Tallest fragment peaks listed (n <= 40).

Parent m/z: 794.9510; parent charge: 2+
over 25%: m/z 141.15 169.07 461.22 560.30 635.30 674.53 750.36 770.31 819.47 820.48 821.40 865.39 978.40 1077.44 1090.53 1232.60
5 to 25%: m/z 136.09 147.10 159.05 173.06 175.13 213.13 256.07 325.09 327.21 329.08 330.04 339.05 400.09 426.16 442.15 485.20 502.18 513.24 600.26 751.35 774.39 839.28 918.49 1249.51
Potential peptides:
1. PASTSGGLVPSYLVLK (confidence 90%)
PTMs: none
Molecular formula: C73H121N17O22
Error: +0.1 ppm
Explained intensity: 39%
Bond coverage: 7 of 15
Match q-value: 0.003
Protein match: Phosphonate ABC transporter, periplasmic phosphonate-binding protein (Tery_4993, Q10V17)
Position in protein: 158-173
Measured neutral mass: 1587.887 Da
Cleavage: one end was not made by the enzyme
Order taken from the database: P1-A2, S5-L8, P10-S11, Y12-L15
Assignments: 136.09 = imm Y, 141.15 = a2, 147.10 = y1, 169.07 = b2, 256.07 = b3, 329.08 = a4, 339.05 = b4-H2O, 426.16 = b5-H2O, 635.30 = y5, 770.31 = b9, 819.47 = y7, 820.48 = y7 isotope, 918.49 = y8, 1232.60 = y12

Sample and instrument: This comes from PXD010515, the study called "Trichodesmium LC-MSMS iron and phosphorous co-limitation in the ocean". The sample derives from Trichodesmium erythraeum IMS101. Conditions of this sample: strain: IMS101. Proteins were proteolysed with trypsin. Source instrument: Orbitrap Fusion. Fragment m/z values are accurate only to about 0.5.